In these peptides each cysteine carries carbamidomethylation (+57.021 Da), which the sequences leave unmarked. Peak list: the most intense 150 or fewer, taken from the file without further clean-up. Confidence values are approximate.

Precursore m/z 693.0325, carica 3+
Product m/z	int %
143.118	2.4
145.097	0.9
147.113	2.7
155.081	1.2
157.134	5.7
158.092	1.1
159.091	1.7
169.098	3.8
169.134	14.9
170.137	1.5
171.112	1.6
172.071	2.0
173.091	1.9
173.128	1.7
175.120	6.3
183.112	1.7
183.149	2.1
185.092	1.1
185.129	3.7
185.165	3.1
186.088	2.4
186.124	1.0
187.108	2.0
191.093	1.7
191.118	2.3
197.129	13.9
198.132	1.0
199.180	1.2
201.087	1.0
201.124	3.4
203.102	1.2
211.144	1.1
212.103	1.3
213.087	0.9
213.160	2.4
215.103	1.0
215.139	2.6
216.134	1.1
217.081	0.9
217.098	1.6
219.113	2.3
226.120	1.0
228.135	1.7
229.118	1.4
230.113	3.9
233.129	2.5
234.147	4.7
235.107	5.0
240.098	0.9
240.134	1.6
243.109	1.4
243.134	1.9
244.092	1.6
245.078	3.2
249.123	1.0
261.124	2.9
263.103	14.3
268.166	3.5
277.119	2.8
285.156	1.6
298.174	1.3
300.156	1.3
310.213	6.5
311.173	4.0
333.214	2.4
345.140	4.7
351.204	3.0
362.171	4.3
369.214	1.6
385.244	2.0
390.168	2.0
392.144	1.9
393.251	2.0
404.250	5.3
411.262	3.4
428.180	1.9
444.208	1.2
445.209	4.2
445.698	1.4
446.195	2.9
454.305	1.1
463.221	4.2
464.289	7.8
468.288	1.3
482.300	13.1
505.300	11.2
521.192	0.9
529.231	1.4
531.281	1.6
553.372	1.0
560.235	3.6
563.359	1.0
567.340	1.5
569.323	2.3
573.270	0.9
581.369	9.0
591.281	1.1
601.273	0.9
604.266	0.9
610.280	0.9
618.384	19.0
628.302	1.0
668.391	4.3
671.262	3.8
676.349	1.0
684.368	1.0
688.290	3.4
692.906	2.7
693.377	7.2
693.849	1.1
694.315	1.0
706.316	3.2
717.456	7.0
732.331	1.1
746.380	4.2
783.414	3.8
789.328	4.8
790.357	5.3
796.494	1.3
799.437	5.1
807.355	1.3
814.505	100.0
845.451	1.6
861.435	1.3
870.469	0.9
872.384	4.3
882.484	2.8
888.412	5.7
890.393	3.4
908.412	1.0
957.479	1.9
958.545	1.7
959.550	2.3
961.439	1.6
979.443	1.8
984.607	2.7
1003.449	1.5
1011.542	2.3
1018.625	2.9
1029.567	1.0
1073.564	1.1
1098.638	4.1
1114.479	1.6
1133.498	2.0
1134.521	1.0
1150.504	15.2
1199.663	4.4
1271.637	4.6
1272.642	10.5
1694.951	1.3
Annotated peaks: y1+ = 147.113 | y2+ = 234.147 | y3+ = 333.214 | y4+ = 404.250 | y5+ = 505.300 | y6+ = 618.384 | y7+ = 717.456 | y8+ = 814.505 | y10+ = 984.607 | y11+ = 1098.638 | b2+ = 263.103 | b3+ = 362.171 | b4+ = 463.221 | b5+ = 591.281 | b6+ = 706.316 | b7+ = 807.355 | b8+ = 908.412 | b9+ = 979.443 | b11+ = 1150.504 | y2-H2O+ = 216.134 | y8-H2O+ = 796.494 | y16-NH3++ = 799.437 | b4-H2O+ = 445.209 | b5-H2O+ = 573.270 | b6-H2O+ = 688.290 | b8-H2O+ = 890.393 | b9-H2O+ = 961.439 | a2+ = 235.107 | int GL-CO = 143.118 | int TA-CO = 145.097 | int TA-H2O = 155.081 | int AN-CO = 158.092 | int VS-H2O = 169.098 | int PV-CO = 169.134 | int GL = 171.112 | int NG = 172.071 | int TA = 173.091 | int VT-CO = 173.128 | int VT-H2O = 183.112 | int LP-CO = 183.149 | int TT-H2O = 185.092 | int VI-CO = 185.165 | int AN = 186.088 | int VS = 187.108 | int PV = 197.129 | int VT = 201.124 | int TT = 203.102 | int LP = 211.144 | int TQ-H2O = 212.103 | int VI = 213.160 | int DV = 215.103 | int IT = 215.139 | int DT = 217.081 | int TQ = 230.113 | int ANG = 243.109 | int QD = 244.092 | int GLP = 268.166 | int NGL = 285.156 | int LPV = 310.213 | int TQD = 345.140 | int VITA = 385.244 | int PVIT = 411.262 | int DVTQ = 444.208 | int PVITA = 482.300 | int PVITAV = 581.369 | int PV-CO isotope = 170.137 | int PV isotope = 198.132
Match: FDVTQDTTANGLPVITAVSK (0.99)
PTMs: none; Elemental formula: C91H149N23O32; Calculated mass: 2076.0739 Da; Error: +0.9 ppm; Matched intensity: 64%; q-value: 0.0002; Organism: Streptomyces rimosus; Residues whose order the peaks leave open: F1-D2

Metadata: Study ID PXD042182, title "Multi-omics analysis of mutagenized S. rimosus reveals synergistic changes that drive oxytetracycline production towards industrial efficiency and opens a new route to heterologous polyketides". The analysed material came from Streptomyces rimosus subsp. rimosus. Conditions of this sample: material: cells. Enzyme: trypsin. Mass spectrometer: Q Exactive HF. Charge deconvolution was applied to those fragments whose charge was readable.